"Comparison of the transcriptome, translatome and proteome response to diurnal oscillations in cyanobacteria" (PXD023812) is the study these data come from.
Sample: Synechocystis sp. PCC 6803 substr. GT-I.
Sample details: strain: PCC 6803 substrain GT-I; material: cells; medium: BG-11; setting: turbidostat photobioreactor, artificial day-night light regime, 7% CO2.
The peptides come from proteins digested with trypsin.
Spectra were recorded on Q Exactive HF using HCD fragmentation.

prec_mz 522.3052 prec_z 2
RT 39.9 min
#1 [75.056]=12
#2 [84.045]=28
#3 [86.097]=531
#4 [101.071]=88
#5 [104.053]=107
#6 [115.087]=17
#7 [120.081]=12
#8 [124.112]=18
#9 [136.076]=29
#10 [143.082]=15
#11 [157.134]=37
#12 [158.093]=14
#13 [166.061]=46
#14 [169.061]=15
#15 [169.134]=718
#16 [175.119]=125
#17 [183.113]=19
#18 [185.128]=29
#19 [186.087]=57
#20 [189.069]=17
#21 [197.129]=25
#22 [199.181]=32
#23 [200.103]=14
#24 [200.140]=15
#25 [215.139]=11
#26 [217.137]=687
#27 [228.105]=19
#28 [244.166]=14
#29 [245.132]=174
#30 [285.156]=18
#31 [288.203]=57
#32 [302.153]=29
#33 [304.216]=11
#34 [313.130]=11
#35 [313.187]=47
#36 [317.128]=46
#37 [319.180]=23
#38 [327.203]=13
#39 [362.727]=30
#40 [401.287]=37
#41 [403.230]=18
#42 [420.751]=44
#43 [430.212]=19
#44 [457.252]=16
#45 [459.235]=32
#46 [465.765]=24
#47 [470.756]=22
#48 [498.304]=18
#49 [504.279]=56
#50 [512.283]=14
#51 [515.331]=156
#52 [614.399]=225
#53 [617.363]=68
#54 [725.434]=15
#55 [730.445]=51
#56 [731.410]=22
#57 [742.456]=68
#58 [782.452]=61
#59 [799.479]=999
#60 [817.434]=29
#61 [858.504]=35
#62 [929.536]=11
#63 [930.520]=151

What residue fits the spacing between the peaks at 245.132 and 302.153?
Difference 57.021, in line with glycine (G) (residue mass 57.021).

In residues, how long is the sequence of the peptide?
Residue count: 9.

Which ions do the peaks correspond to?
175.12 y1 +R, 288.20 y2 +I, 401.29 y3 +L, 515.33 y4 +N, 614.40 y5 +V, 742.46 y6 +Q, 799.48 y7 +G, 930.52 y8 +M, 465.77 y8 2+, 245.13 b2 +LM, 302.15 b3 +G, 430.21 b4 +Q, 158.09 y1-NH3, 498.30 y4-NH3, 725.43 y6-NH3, 782.45 y7-NH3, 457.25 y8-NH3 2+, 217.14 a2, 186.09 int. GQ, 189.07 int. MG, 285.16 int. GQV, 317.13 int. MGQ, 327.20 int. VNL, 84.05 immonium Q-NH3, 86.10 immonium L/I, 101.07 immonium Q, 104.05 immonium M

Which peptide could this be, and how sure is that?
{"LMGQVNLIR": 0.99}
Likely also present: LAQLLTVER [z=2] - 185.13 b2, 313.19 b3, 403.23 y3, 504.28 y4, 617.36 y5, 730.45 y6, 858.50 y7, 929.54 y8